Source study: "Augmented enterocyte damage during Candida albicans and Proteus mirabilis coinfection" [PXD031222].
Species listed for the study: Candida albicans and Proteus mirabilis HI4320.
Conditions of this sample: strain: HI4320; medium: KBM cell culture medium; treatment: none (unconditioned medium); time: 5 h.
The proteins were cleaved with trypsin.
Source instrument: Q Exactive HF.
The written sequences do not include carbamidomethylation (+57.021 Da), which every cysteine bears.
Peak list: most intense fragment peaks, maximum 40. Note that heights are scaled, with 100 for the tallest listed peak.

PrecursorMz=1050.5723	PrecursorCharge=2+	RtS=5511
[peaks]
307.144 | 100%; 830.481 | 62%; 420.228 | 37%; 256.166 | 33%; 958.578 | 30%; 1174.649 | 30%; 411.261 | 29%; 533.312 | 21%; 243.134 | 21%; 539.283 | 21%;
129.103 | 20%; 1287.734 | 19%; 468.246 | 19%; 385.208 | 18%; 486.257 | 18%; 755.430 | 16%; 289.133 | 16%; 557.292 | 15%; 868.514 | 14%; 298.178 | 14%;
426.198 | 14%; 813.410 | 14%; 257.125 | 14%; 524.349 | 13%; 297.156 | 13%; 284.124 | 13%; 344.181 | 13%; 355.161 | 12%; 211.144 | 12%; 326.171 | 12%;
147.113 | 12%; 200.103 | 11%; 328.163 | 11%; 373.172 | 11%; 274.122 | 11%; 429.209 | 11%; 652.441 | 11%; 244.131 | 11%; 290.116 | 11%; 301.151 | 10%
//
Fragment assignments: 147.113 (y1 +K); 307.144 (y2 +C); 420.228 (y3 +I); 533.312 (y4 +L); 830.481 (y7 +PSL); 958.578 (y8 +K); 1174.649 (y10 +TD); 1287.734 (y11 +I); 256.166 (b3 +AAI); 385.208 (b4 +E); 486.257 (b5 +T); 557.292 (b6 +A); 813.410 (b8 +QQ); 129.103 (y1-18); 289.133 (y2-18); 290.116 (y2-17); 468.246 (b5-18); 539.283 (b6-18); 200.103 (internal-AQ); 243.134 (internal-IE); 244.131 (internal-DK); 257.125 (internal-QQ); 274.122 (internal-IC); 298.178 (internal-PSL); 301.151 (internal-TAQ); 326.171 (internal-IET-18); 328.163 (internal-AQQ); 344.181 (internal-IET); 411.261 (internal-PSLL); 429.209 (internal-TAQQ)
Possible sequences:
#1 AAIETAQQITDKPSLLICK [confident, 99%]
Explained intensity: 84%; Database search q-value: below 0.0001; Neutral mass: 2099.130 Da